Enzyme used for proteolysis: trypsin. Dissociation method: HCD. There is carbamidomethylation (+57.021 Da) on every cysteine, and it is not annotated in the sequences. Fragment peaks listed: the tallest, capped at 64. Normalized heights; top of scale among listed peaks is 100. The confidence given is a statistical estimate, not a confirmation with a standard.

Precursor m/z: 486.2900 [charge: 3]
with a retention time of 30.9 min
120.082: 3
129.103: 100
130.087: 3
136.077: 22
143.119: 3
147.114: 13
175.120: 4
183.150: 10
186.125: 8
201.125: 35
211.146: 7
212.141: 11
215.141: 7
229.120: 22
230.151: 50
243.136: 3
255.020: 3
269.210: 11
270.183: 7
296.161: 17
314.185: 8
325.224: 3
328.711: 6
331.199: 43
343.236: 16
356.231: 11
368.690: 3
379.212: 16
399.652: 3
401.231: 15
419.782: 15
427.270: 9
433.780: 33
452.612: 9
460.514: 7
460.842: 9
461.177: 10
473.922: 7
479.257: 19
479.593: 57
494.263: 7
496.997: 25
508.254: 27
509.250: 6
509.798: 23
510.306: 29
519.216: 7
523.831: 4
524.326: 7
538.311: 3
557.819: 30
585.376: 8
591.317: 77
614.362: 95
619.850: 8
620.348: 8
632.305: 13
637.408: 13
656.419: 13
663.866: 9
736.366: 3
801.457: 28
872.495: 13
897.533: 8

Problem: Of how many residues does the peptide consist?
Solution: Number of residues: 14.

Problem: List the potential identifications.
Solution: TKLGGKAPLPYPSK
Posterior probability: 99%

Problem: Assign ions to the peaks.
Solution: y1-H2O at 129.103, y1-NH3 at 130.087, immonium Y at 136.077, y1 at 147.114, int PL-CO at 183.150, int GK at 186.125, int PL at 211.146, b2-H2O at 212.141, b2 at 230.151, y5++ at 296.161, int GGKA at 314.185, b3-H2O at 325.224, b7++ at 328.711, y3 at 331.199, b3 at 343.236, int KLGG at 356.231, y7++ at 401.231, b9++ at 433.780, y13+++ at 452.612, y4 at 494.263, y11++ at 557.819, b6 at 585.376, y5 at 591.317, y12++ at 614.362, b7 at 656.419, y7 at 801.457, y8 at 872.495